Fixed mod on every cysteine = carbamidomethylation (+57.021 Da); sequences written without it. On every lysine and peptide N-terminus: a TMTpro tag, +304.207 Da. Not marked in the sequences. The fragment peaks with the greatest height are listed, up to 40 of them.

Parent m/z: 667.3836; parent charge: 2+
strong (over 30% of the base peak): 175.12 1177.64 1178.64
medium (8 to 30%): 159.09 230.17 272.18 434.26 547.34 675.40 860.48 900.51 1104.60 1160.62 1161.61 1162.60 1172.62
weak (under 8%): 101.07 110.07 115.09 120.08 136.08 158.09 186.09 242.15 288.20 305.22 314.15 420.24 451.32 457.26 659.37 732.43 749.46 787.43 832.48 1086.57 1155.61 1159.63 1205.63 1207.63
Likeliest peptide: ELQGQWLR (confident)
Monoisotopic mass: 1332.7475 Da
Error: +3.9 ppm
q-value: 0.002
Protein: Ethanolamine kinase 1 (Etnk1, Q9D4V0)
Location: 275-282
Precursor neutral mass: 1332.753 Da
Stretches of unproven order: none
Peaks accounted for: 175.12 = y1 +R | 288.20 = y2 +L | 659.37 = y5 +GQW | 787.43 = y6 +Q | 900.51 = y7 +L | 434.26 = b1 +E | 547.34 = b2 +L | 675.40 = b3 +Q | 732.43 = b4 +G | 860.48 = b5 +Q | 1159.63 = b7 +WL | 158.09 = y1-NH3 | 457.26 = y3-NH3 | 832.48 = a5 | 314.15 = int(QGQ) | 101.07 = imm Q | 159.09 = imm W | 305.22 = intact tag

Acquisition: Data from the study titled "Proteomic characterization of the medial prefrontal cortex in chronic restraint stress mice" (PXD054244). The sample under study is from Mus musculus. The sample: material: medial prefrontal cortex. Protein cleavage by trypsin. The instrument was Orbitrap Fusion Lumos.